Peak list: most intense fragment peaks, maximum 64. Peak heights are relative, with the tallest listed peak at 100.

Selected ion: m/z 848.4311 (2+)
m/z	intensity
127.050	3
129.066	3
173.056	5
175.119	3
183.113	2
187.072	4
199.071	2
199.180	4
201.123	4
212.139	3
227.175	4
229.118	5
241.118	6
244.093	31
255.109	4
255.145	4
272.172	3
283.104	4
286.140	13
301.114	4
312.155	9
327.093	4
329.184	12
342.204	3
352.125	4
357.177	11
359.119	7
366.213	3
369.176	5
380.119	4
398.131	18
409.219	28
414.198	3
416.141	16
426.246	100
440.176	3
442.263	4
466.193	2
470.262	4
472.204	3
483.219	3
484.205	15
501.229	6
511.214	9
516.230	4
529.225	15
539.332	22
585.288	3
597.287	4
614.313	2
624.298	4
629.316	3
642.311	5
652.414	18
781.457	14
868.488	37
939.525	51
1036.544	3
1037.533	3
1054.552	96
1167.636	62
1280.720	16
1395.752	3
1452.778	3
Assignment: GDAGDLLDASEIIPGPR - confident, 99%
Modified residues: none
Elemental formula: C72H118N20O27
Cleavages seen: 14 of 16
Precursor neutral mass: 1694.848 Da
Order not fixed by the main ion series: G1-D2, P14-G15
Explained peaks: y1 (175.119), y2 (272.172), y4 (426.246), y5 (539.332), y6 (652.414), y7 (781.457), y8 (868.488), y9 (939.525), y9^2+ (470.262), y10 (1054.552), y11 (1167.636), y12 (1280.720), y13 (1395.752), y14 (1452.778), b2 (173.056), b3 (244.093), b4 (301.114), b5 (416.141), b6 (529.225), b7 (642.311), y2-NH3 (255.145), y4-NH3 (409.219), y10-H2O (1036.544), y10-NH3 (1037.533), b4-H2O (283.104), b5-H2O (398.131), b6-H2O (511.214), b7-H2O (624.298), a6 (501.229), a7 (614.313), int(AG) (129.066), int(DA) (187.072), int(LL-CO) (199.180), int(DL-CO) (201.123), int(LL) (227.175), int(DL) (229.118), int(GDL) (286.140), int(DLL) (342.204), int(AGDL) (357.177), int(DAGD) (359.119)

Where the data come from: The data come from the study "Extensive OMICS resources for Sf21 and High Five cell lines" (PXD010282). The study's record names Spodoptera frugiperda and Trichoplusia ni. Experimental condition: strain: Sf21; material: cells; extract: tryptic peptides, high pH reversed-phase prefractionated; method: MaxQuant Andromeda peak list, HCD FTMS. Digest: trypsin. Fragments with a clear isotope pattern were recalculated as singly charged ions.